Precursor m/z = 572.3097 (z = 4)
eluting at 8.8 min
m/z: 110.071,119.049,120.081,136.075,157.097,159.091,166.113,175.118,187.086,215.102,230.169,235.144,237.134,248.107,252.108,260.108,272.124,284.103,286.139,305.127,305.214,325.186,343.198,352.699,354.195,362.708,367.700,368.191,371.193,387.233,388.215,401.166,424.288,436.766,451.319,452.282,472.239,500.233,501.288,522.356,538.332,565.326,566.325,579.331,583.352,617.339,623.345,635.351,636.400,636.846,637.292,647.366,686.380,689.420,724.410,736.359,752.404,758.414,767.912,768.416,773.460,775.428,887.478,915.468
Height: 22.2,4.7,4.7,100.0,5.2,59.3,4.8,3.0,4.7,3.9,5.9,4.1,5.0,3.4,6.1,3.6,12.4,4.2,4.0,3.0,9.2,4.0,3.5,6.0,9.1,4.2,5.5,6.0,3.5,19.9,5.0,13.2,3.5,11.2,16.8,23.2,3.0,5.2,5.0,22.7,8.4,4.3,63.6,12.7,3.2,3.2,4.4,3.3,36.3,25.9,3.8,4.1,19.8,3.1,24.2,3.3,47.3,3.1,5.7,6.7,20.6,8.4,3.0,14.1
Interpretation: (+304.21)-FNWYVDGVEVHNAK(+304.21), very high
Monoisotopic mass: 2285.2090 Da
Precursor error: +0.3 ppm
Matched intensity: 82%
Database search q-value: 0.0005
Precursor neutral mass: 2285.210 Da
Order taken from the database: G7-V8
Fragment ions:
110.071,imm. H
120.081,imm. F
136.075,imm. Y
157.097,int(GV)
159.091,imm. W
215.102,int(VD)
237.134,int(VH)
252.108,int(HN)
272.124,int(VDG)
286.139,int(GVE)
305.214,cleaved tag
371.193,int(VDGV)
387.233,y4++
401.166,int(DGVE)
424.288,a1
436.766,y5++
451.319,y1
452.282,b1
501.288,y6++
522.356,y2
538.332,a2
566.325,b2
579.331,y8++
636.400,y3
636.846,y9++
686.380,y10++
724.410,a3
752.404,b3
767.912,y11++
768.416,y11++ isotope
773.460,y4
887.478,a4
915.468,b4

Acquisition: Organism: Homo sapiens. Sample details: run type: fraction series; material: spinal cord tissue; extract: high-pH reversed-phase peptide fraction; fraction: 06. Digestion was done with trypsin. Acquisition: HCD on Orbitrap Astral.